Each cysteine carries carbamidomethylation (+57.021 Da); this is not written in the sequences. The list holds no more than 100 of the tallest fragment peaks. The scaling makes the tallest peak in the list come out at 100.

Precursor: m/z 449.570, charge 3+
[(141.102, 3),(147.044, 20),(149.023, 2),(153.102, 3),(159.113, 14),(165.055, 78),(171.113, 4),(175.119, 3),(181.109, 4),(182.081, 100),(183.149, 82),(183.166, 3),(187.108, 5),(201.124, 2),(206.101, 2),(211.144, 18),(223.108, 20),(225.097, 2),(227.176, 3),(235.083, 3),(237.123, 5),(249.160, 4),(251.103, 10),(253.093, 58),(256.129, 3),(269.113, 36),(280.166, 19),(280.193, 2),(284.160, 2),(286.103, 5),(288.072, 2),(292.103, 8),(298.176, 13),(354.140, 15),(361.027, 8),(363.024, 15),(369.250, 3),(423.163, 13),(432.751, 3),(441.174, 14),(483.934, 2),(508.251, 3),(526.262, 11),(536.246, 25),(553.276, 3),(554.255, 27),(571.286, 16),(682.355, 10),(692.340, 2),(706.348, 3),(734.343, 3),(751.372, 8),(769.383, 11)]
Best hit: HDTSLKPISVSY (0.99)
Modified residues: none | Molecular formula: C60H95N15O20 | Calculated monoisotopic mass: 1345.6878 Da | Bond coverage: 7 of 11 | Species: Homo sapiens
Peak assignments: y1 +Y 182.081, y2 +S 269.113, b2 +HD 253.093, b3 +T 354.140, b4 +S 441.174, b5 +L 554.255, b6 +K 682.355, y2-H2O 251.103, b2-H2O 235.083, b4-H2O 423.163, b5-H2O 536.246, a2 225.097, a5 526.262, internal SV-CO 159.113, internal PI-CO 183.149, internal SV 187.108, internal SL 201.124, internal PI 211.144, internal PIS-H2O 280.166, internal PIS 298.176

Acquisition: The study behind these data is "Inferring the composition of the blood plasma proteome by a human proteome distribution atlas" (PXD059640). Sample organism: Homo sapiens. For digestion, trypsin was used. Instrument and fragmentation method: Q Exactive, HCD.